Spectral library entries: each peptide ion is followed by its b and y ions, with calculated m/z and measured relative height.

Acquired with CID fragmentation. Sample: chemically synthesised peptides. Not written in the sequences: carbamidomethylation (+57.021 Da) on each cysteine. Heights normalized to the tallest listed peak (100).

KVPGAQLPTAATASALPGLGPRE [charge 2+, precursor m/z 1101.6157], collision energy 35
[325.223,1] [b3],
[382.245,1] [b4],
[401.214,1] [y3],
[453.282,1] [b5],
[458.236,7] [y4],
[534.296,1] [y11++],
[568.327,1] [b12++],
[571.320,1] [y5],
[581.341,1] [b6],
[620.338,1] [y13++],
[628.341,2] [y6],
[647.362,1] [b14++],
[694.425,10] [b7],
[706.381,1] [y15++],
[725.394,56] [y7],
[739.422,1] [b16++],
[754.907,1] [y16++],
[787.949,1] [b17++],
[791.477,1] [b8],
[811.449,1] [y17++],
[816.459,1] [b18++],
[838.478,10] [y8],
[875.478,1] [y18++],
[892.525,1] [b9],
[901.512,1] [b20++],
[909.515,7] [y9],
[939.508,1] [y20++],
[950.039,1] [b21++],
[963.562,4] [b10],
[988.034,67] [y21++],
[996.547,13] [y10],
[1028.089,5] [b22++],
[1034.599,3] [b11],
[1037.568,24] [y22++],
[1067.584,10] [y11],
[1135.647,2] [b12],
[1168.632,16] [y12],
[1206.684,3] [b13],
[1239.669,18] [y13],
[1293.716,1] [b14],
[1310.706,6] [y14],
[1364.753,3] [b15],
[1411.754,4] [y15],
[1477.837,13] [b16],
[1508.807,100] [y16],
[1574.890,1] [b17],
[1621.891,12] [y17],
[1631.911,1] [b18],
[1744.996,2] [b19],
[1749.949,3] [y18],
[1802.017,1] [b20],
[1820.986,1] [y19],
[1878.008,1] [y20],
[1899.070,1] [b21],
[1975.061,2] [y21]

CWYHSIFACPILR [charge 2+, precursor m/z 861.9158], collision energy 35
[288.203,4] [y2],
[347.117,14] [b2],
[365.207,1] [y6++],
[401.287,2] [y3],
[424.181,1] [b6++],
[438.742,1] [y7++],
[495.284,1] [y8++],
[498.340,32] [y4],
[510.181,29] [b3],
[533.234,2] [b8++],
[607.329,14] [y10++],
[613.250,2] [b9++],
[647.240,24] [b4],
[658.370,34] [y5],
[688.861,13] [y11++],
[718.318,9] [b11++],
[729.408,42] [y6],
[734.271,31] [b5],
[774.860,3] [b12++],
[781.900,5] [y12++],
[847.356,27] [b6],
[876.476,100] [y7],
[989.560,42] [y8],
[994.424,19] [b7],
[1065.461,16] [b8],
[1076.592,92] [y9],
[1213.651,50] [y10],
[1225.492,13] [b9],
[1322.545,1] [b10],
[1376.714,17] [y11],
[1435.629,3] [b11],
[1548.713,8] [b12]

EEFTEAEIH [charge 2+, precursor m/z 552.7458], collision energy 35
[156.077,1] [y1],
[235.124,1] [y4++],
[299.645,1] [y5++],
[406.161,5] [b3],
[469.241,100] [y4],
[488.225,1] [y8++],
[507.209,2] [b4],
[598.283,65] [y5],
[636.251,3] [b5],
[699.331,50] [y6],
[707.288,2] [b6],
[836.331,2] [b7],
[846.399,28] [y7],
[949.415,1] [b8],
[975.442,1] [y8]

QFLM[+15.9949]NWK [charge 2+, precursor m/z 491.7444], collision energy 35
[147.113,7] [y1],
[276.134,13] [b2],
[297.639,1] [y4++],
[333.192,27] [y2],
[354.181,64] [y5++],
[389.218,7] [b3],
[447.235,100] [y3],
[536.254,2] [b4],
[594.270,84] [y4],
[650.297,1] [b5],
[707.354,53] [y5],
[836.376,3] [b6],
[854.423,3] [y6]

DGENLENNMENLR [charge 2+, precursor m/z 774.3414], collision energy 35
[288.203,11] [y2],
[302.098,4] [b3],
[388.690,2] [y6++],
[402.246,31] [y3],
[416.141,8] [b4],
[510.232,4] [y8++],
[529.225,31] [b5],
[531.289,42] [y4],
[566.774,8] [y9++],
[623.796,32] [y10++],
[658.268,39] [b6],
[662.329,31] [y5],
[688.317,11] [y11++],
[716.828,18] [y12++],
[886.354,4] [b8],
[890.415,80] [y7],
[1017.394,15] [b9],
[1019.457,100] [y8],
[1132.542,24] [y9],
[1146.437,18] [b10],
[1246.584,12] [y10],
[1260.480,10] [b11],
[1373.564,21] [b12],
[1375.627,2] [y11]